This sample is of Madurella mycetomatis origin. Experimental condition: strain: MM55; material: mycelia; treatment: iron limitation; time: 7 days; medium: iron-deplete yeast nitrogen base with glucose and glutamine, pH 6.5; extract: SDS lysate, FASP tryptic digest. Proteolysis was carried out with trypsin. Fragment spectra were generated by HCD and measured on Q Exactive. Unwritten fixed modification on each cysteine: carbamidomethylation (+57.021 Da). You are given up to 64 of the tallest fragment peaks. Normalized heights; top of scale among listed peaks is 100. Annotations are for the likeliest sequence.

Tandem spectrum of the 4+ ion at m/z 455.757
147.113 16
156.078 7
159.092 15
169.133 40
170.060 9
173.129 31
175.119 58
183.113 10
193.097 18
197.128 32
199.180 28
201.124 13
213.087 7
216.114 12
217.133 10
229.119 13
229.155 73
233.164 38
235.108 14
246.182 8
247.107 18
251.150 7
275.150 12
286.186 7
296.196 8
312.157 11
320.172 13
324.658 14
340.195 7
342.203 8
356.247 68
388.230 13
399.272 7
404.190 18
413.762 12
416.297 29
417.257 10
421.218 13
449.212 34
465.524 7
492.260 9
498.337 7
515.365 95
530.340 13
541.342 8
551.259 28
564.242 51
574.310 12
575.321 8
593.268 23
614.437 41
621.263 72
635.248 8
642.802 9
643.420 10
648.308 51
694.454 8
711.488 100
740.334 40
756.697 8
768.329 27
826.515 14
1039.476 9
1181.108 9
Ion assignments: 175.119 = y_1 +R, 416.297 = y_3 +IK, 515.365 = y_4 +V, 614.437 = y_5 +V, 711.488 = y_6 +P, 356.247 = y_6(2+), 826.515 = y_7 +D, 413.762 = y_7(2+), 320.172 = b_2 +RY, 449.212 = b_3 +E, 564.242 = b_4 +N(deam), 621.263 = b_5 +G, 768.329 = b_6 +F, 286.186 = y_2-NH3, 399.272 = y_3-NH3, 498.337 = y_4-NH3, 694.454 = y_6-NH3, 421.218 = a_3, 593.268 = a_5, 740.334 = a_6, 169.133 = internal PV-CO, 197.128 = internal PV, 201.124 = internal LD-CO, 213.087 = internal DP, 229.119 = internal LD, 296.196 = internal PVV, 312.157 = internal DPV, 342.203 = internal ILD
Best match: RYEN(deam)GFILDPVVIKR [almost certain, 99%]
Formula: C84H134N22O23 | Monoisotopic mass: 1818.9992 Da | Backbone bonds with an ion: 11 of 14 | Protein: Inosine-5'-monophosphate dehydrogenase (MMYC01_209257, A0A175VTH6) | Residues: 125-139 | Protein's organism: Madurella mycetomatis | Observed mass: 1818.999 Da